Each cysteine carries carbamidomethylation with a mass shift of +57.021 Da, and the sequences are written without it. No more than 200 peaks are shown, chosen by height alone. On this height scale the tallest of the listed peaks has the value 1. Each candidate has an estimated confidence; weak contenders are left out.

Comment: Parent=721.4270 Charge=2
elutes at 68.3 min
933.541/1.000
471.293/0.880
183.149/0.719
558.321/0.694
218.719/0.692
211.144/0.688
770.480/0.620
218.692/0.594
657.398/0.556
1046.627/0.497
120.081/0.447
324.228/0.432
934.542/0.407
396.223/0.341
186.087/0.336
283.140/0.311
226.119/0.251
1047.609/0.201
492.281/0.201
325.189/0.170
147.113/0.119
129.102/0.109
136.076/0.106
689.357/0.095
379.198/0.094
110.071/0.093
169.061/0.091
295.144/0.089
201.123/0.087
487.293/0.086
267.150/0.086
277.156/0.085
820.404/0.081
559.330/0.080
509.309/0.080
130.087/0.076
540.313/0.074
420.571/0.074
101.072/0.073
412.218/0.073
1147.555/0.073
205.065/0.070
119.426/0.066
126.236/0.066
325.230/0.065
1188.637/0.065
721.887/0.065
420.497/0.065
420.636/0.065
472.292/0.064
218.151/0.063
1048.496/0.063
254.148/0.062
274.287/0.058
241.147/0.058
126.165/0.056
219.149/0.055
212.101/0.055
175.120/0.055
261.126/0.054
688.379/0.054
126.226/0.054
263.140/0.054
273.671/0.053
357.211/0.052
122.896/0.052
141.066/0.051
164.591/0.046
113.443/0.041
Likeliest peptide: ANPLLYLVSPQVK, confident, 99%
Modified residues: none
Molecular formula: C68H112N16O18
Mass error: +3.7 ppm
Intensity explained: 70%
Backbone bonds with an ion: 9 of 12
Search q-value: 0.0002
Stretches of unproven order: A1-N2, P10-V12
Matched peaks: y8 (933.541), y4 (471.293), PL-CO internal (183.149), y5 (558.321), PL internal (211.144), y7 (770.480), y6 (657.398), y9 (1046.627), PLL internal (324.228), y8 isotope (934.542), b4 (396.223), b2 (186.087), b3 (283.140), PQ internal (226.119), b5-NH3 (492.281), NPL internal (325.189), y1 (147.113), y1-H2O (129.102), imm Y (136.076), b4-NH3 (379.198), b2-NH3 (169.061), PLLY internal (487.293), LY internal (277.156), b5 (509.309), y1-NH3 (130.087), y5-H2O (540.313), imm Q (101.072), VSPQ internal (412.218), PLL internal isotope (325.230), y4 isotope (472.292), NP internal (212.101), y3-NH3 (357.211)

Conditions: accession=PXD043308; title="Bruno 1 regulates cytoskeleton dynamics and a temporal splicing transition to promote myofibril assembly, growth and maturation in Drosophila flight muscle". Species: Drosophila melanogaster. Sample conditions: material: flight muscle. Enzyme used for proteolysis: trypsin. Fragmentation was carried out by HCD, with Q Exactive HF as the instrument.